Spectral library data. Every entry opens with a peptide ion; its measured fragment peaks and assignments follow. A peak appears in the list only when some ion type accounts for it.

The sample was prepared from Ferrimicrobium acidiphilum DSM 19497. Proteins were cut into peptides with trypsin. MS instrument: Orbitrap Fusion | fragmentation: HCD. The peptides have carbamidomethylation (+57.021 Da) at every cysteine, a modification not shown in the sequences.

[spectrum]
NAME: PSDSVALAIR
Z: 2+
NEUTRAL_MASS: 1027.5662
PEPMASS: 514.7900
m/z           Intensität    Zuordnung
=========================================
931.52        999           y9
844.49        663           y8
543.36        500           y5
729.46        304           y7
642.43        215           y6
185.09        203           b2
300.12        154           b3
157.10        137           a2
505.79        130           precursor-H2O^2
387.15        107           b4
472.32        99            y4
369.14        92            b4-H2O
359.24        77            y3
468.21        73            b5-H2O
913.51        70            y9-H2O
282.11        64            b3-H2O
458.22        61            a5
486.22        54            b5
557.26        53            b6
175.12        50            y1
288.20        39            y2
670.33        36            b7
Confidence: 99%

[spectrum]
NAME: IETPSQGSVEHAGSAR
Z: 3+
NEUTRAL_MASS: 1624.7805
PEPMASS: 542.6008
m/z           Intensität    Zuordnung
=========================================
641.81        999           y13^2
692.34        855           y14^2
243.13        501           b2
215.14        356           a2
593.29        352           y12^2
461.89        300           y14^3
428.21        266           y13^3
970.47        240           y10
536.60        239           precursor-H2O^3
344.18        171           b3
727.35        151           y7
549.77        134           y11^2
461.24        121           y5
390.21        114           y4
747.85        109           y15-H2O^2
598.30        102           y6
584.28        100           y12-H2O^2
633.30        88            y13-NH3^2
485.74        85            y10^2
175.12        52            y1
Confidence: 99%

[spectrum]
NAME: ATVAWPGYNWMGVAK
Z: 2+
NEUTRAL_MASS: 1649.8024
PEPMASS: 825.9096
m/z           Intensität    Zuordnung
=========================================
1122.54       999           y10
343.20        212           b4
254.15        129           b3-H2O
1309.62       124           y11 13C
1308.62       117           y11
511.27        95            b5-H2O
272.16        93            b3
561.78        90            y10^2
529.28        90            b5
501.28        75            a5
655.32        72            y11^2 13C
654.81        72            y11^2
1025.49       69            y9
1380.66       50            y12 13C
1379.66       48            y12
159.09        48            imm. W
412.20        42            internal AWPG
258.12        38            internal AW
1105.52       32            y10-NH3
315.20        31            a4
325.19        31            b4-H2O
805.40        28            y7
691.36        23            y6
749.31        22            internal PGYNWM
968.47        21            y8
505.28        20            y5
374.24        20            y4
341.16        18            internal WPG
218.15        18            y2
618.27        18            internal PGYNW
173.09        17            b2
357.19        15            internal VAW
432.19        12            internal PGYN
458.24        12            internal TVAW
230.13        12            internal AW-CO
147.11        12            y1
359.17        12            internal MGVA
Confidence: 99%